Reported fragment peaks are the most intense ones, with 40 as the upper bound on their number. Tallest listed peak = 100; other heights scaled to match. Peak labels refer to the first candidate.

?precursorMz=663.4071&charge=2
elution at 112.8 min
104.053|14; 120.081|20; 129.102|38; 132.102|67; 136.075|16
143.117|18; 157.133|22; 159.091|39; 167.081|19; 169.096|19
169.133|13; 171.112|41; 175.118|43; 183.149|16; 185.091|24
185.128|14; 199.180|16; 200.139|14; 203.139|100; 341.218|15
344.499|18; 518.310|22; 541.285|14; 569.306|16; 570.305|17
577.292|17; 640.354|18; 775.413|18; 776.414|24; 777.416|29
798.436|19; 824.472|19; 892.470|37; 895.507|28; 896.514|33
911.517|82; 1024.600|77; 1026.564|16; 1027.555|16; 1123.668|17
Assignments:
y1 +L 132.102
y2 +A 203.139
b7 798.436
b8 +L 911.517
b9 +L 1024.600
b10 +V 1123.668
y2-H2O 185.128
Top candidate: LKENLEALLVAL
Assignment confidence: 85%
Molecular formula: C61H108N14O18
Mass error: +2.3 ppm
Explained intensity: 34%
Bond coverage: 5 of 11
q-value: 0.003
From protein: Large ribosomal subunit protein uL1 (rplA, P0A7L2)
Position in protein: 185-196
Measured neutral mass: 1324.800 Da
Termini: one end was not made by the enzyme
Order taken from the database: L1-A7

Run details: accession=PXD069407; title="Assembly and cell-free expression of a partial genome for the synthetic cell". The sample: material: cell-free expression reaction (PURE system); time: 16 h at 37 °C; extract: tryptic digest. Digestion enzyme: trypsin. MS/MS acquired on Q Exactive.